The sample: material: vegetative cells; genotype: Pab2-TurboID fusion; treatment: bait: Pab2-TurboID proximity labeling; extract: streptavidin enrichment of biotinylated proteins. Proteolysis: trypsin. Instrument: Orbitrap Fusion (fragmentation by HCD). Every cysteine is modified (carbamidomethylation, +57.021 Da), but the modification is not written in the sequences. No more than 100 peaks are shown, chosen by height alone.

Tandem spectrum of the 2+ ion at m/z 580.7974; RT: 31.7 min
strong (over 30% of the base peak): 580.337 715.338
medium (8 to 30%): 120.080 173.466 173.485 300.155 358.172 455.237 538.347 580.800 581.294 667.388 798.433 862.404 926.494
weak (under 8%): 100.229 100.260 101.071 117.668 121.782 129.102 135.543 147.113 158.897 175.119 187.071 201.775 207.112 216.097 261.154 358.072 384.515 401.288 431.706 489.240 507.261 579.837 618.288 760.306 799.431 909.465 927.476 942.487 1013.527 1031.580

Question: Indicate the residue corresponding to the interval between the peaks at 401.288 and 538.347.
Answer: Observed difference: 137.059. Matching residue: histidine (H). Residue mass: 137.059.

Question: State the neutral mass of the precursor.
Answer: The value is 1159.580 Da, the product of (m/z − 1.00728) and 2.

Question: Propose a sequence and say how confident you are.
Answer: FSQMEHILR - very high

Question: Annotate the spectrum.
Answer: [(101.071, "Imm-Q"), (120.080, "Imm-F"), (175.119, "y1"), (207.112, "a2"), (401.288, "y3"), (455.237, "y7-NH3(2+)"), (507.261, "y8(2+)"), (538.347, "y4"), (580.800, "p(2+)"), (667.388, "y5"), (760.306, "b6"), (798.433, "y6"), (799.431, "y6 iso1"), (909.465, "y7-NH3"), (926.494, "y7"), (1013.527, "y8")]
Further peaks fit a co-eluting peptide: EGLFPEGQER (2+, m/z 581.28): b2 187.071, b3 300.155, y4 489.240, y5 618.288, y6 715.338, y7 862.404